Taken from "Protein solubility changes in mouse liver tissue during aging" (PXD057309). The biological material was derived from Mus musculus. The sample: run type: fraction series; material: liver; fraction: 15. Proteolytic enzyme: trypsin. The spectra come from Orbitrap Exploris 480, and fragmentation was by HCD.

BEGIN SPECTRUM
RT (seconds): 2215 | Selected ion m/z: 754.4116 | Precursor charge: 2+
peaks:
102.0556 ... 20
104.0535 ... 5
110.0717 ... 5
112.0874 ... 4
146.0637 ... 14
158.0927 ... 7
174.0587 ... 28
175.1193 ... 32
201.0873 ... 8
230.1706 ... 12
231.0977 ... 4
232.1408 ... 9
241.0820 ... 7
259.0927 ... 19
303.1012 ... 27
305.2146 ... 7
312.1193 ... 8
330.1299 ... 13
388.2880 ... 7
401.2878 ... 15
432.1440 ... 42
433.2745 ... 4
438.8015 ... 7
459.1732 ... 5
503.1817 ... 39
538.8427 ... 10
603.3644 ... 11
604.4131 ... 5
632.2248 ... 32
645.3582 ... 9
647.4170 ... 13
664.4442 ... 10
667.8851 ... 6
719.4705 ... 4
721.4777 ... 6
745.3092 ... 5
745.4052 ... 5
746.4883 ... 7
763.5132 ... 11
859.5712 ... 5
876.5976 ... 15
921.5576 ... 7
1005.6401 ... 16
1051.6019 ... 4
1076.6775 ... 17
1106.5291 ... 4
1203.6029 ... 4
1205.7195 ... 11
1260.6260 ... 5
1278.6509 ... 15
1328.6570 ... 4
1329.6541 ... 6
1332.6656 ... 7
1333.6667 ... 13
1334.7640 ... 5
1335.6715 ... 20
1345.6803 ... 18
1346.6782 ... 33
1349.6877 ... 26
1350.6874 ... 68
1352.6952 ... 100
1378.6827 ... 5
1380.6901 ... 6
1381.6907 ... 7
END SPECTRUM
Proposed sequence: (ac)-MEEAELVK(tmtpro)GR, probability 99%
Modifications: acetylation on the N-terminus and a TMTpro tag on K8
Calculated mass: 1506.8037 Da
Precursor error: +3.3 ppm
Explained intensity: 54%
Cleavages seen: 9 of 9
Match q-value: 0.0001
From protein: Palmdelphin (Palmd, Q9JHU2)
Neutral mass: 1506.809 Da
Labelled peaks:
175.1193,y1
232.1408,y2
664.4442,y3
763.5132,y4
876.5976,y5
438.8015,y5++
1005.6401,y6
1076.6775,y7
538.8427,y7++
1205.7195,y8
603.3644,y8++
1334.7640,y9
667.8851,y9++
174.0587,b1
303.1012,b2
432.1440,b3
503.1817,b4
632.2248,b5
745.3092,b6
158.0927,y1-NH3
647.4170,y3-NH3
746.4883,y4-NH3
859.5712,y5-NH3
146.0637,a1
745.4052,prec-H2O++
201.0873,internal EA
231.0977,internal EE-CO
241.0820,internal EE-H2O
259.0927,internal EE
312.1193,internal EEA-H2O
330.1299,internal EEA
459.1732,internal EEAE
102.0556,imm. E
104.0535,imm. M
112.0874,imm. R-NH3
305.2146,cleaved tag